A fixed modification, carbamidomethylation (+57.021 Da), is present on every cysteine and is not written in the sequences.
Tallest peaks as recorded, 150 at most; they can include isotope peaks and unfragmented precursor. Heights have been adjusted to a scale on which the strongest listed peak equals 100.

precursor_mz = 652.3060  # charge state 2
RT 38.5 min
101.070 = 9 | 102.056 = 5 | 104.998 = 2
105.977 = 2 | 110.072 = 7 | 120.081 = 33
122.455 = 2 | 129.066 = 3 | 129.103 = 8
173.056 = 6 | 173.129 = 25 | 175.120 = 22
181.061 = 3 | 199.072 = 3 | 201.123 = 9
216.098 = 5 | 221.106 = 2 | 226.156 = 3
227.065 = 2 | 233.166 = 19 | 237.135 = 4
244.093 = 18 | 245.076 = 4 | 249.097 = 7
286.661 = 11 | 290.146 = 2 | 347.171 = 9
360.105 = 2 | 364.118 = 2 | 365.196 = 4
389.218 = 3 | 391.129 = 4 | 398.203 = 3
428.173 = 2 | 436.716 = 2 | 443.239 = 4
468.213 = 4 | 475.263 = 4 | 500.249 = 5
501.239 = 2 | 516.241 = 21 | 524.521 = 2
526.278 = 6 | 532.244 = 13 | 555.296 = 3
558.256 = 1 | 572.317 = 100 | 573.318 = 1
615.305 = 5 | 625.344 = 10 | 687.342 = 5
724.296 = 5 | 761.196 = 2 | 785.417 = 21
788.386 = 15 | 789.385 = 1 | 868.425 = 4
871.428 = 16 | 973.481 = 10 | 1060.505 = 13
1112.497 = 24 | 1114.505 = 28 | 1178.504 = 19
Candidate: NESGMGLVPEDR [near certain, 99%]
PTMs: none; Elemental formula: C52H86N16O21S; Monoisotopic mass: 1302.5874 Da; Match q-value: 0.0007; Measured neutral mass: 1302.597 Da; Residues whose order the peaks leave open: N1-E2, G4-M5, G6-L7, P9-E10
Assignments: 102.056 imm(E); 175.120 y1; 216.098 a2; 227.065 b2-NH3; 244.093 b2; 290.146 y2; 516.241 y4; 615.305 y5; 785.417 y7; 973.481 y9; 1060.505 y10
Likely interfering peptide: FIQHVQDEDLTVDGAM[Oxidation]TDPKGDR, charge 4, m/z 651.56; its peaks: 389.218 b3; 475.263 y4; 526.278 b4; 572.317 y5; 625.344 b5; 687.342 y6; 788.386 y7; 1112.497 b9; 1178.504 y11

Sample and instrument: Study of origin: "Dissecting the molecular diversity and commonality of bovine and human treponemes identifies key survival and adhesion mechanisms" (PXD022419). Comparative genomics of bovine digital dermatitis treponemes, human treponemes and a bovine gastrointestinal treponeme, supported by shotgun proteomics of the sequenced strains grown in routine culture. Proteomes were used to confirm expression of genes unique to bovine strains, such as the phosphate utilisation cluster and the mannuronic acid sugar pathway. Experimental condition: material: cell pellet. Enzyme: trypsin. Measurements were performed with Q Exactive as the instrument.